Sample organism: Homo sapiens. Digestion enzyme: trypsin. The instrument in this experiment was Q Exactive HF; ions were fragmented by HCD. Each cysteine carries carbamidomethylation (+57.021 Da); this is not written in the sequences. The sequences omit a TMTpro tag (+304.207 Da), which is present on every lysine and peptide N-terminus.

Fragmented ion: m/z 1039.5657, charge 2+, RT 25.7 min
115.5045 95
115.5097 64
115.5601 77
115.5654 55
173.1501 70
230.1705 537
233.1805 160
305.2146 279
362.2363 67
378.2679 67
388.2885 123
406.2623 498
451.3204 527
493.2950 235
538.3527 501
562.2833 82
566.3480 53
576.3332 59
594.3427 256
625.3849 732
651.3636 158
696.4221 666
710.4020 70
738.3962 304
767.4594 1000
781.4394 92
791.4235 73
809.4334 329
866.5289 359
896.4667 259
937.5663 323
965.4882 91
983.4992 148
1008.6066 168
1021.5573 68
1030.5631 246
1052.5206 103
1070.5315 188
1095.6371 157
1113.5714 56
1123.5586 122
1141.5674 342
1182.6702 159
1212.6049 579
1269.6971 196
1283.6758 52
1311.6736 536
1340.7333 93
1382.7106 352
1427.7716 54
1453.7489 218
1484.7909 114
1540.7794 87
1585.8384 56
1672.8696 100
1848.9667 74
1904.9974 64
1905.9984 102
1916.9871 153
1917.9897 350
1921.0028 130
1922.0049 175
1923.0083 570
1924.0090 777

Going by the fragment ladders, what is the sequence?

The precursor ion (m/z 1039.5657, charge 2+) has a neutral mass of 2077.117 Da.

y ladder as read from the C-terminus, with water plus a proton (19.018) as the base:
y1 451.3204: +432.3026 = K(+304.21)
y2 538.3527: +87.0323 = S
y3 625.3849: +87.0322 = S
y4 696.4221: +71.0372 = A
y5 767.4594: +71.0373 = A
y6 866.5289: +99.0695 = V
y7 937.5663: +71.0374 = A
y8 1008.6066: +71.0403 = A
y9 1095.6371: +87.0305 = S
y10 1182.6702: +87.0331 = S
y11 1269.6971: +87.0269 = S
y12 1340.7333: +71.0362 = A
y13 1427.7716: +87.0383 = S
y14 1484.7909: +57.0193 = G
y15 1585.8384: +101.0475 = T
y16 1672.8696: +87.0312 = S
Remaining mass between the last y ion and MH+: 405.25 = T with the terminal +304.21

b series, read from the N-terminus, starting from a proton (1.007):
b1 406.2623: +405.2550 = T with the terminal +304.21
b2 493.2950: +87.0327 = S
b3 594.3427: +101.0477 = T
b4 651.3636: +57.0209 = G
b5 738.3962: +87.0326 = S
b6 809.4334: +71.0372 = A
b7 896.4667: +87.0333 = S
b8 983.4992: +87.0325 = S
b9 1070.5315: +87.0323 = S
b10 1141.5674: +71.0359 = A
b11 1212.6049: +71.0375 = A
b12 1311.6736: +99.0687 = V
b13 1382.7106: +71.0370 = A
b14 1453.7489: +71.0383 = A
b15 1540.7794: +87.0305 = S
Between the last b ion and the whole peptide (MH+ - H2O): 519.33 = a gap consistent with K(+304.21) + S

The matching peptide is TSTGSASSSAAVAASSK; 2077.115 Da is its calculated mass.

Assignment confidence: 0.99
Fragment matches: 767.4594: y5; 625.3849: y3; 696.4221: y4; 1212.6049: b11; 1311.6736: b12; 451.3204: y1; 538.3527: y2; 406.2623: b1; 866.5289: y6; 1382.7106: b13; 1141.5674: b10; 809.4334: b6; 937.5663: y7; 738.3962: b5; 305.2146: tag ion; 896.4667: b7; 594.3427: b3; 1030.5631: prec-18^2; 493.2950: b2; 1453.7489: b14; 1269.6971: y11; 1070.5315: b9; 1008.6066: y8; 1182.6702: y10; 651.3636: b4; 1095.6371: y9; 983.4992: b8; 1123.5586: b10-18; 1484.7909: y14; 1052.5206: b9-18; 1672.8696: y16; 1340.7333: y12; 781.4394: a6; 965.4882: b8-18; 1540.7794: b15; 791.4235: b6-18; 710.4020: a5; 378.2679: a1; 576.3332: b3-18; 1113.5714: a10; 1585.8384: y15; 1427.7716: y13; 566.3480: a3; 1283.6758: a12